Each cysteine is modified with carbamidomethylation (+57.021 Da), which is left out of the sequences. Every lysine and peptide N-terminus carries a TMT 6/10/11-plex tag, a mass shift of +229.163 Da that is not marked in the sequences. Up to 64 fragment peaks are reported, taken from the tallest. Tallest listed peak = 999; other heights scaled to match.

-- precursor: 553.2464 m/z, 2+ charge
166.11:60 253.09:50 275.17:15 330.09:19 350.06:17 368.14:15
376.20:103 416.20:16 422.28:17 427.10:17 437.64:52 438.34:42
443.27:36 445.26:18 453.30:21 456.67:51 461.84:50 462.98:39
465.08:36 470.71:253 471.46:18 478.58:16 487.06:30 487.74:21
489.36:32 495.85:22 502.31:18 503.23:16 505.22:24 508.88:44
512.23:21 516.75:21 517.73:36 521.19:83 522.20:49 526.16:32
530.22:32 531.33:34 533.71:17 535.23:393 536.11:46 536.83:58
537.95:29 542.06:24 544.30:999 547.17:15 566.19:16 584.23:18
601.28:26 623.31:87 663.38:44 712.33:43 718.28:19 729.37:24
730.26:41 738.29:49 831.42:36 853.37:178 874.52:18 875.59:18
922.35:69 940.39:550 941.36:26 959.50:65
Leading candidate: EYTDDSF
ID confidence: fairly confident
PTMs: only the fixed ones; Elemental formula: C46[13C]4H69N8[15N]O19; Theoretical neutral mass: 1104.4814 Da; Explained intensity: 48%; Bonds covered: 4 of 6; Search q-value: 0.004; Protein: Ceruloplasmin (Cp, P13635); Organism: Rattus norvegicus; Measured neutral mass: 1104.478 Da; Peptide ends: one end was not made by the enzyme
Ions assigned: [(544.30, "parent-H2O++"), (940.39, "b6"), (853.37, "b5"), (623.31, "b3"), (922.35, "b6-H2O"), (166.11, "y1"), (253.09, "y2"), (738.29, "b4"), (465.08, "y4-H2O"), (941.36, "b6 isotope"), (368.14, "y3")]

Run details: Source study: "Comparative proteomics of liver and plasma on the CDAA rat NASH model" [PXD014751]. The sample was sourced from Rattus norvegicus. Digest: trypsin. MS2 spectra: CID, acquired on Orbitrap Fusion Lumos. Expect fragment mass errors of up to 0.5 m/z.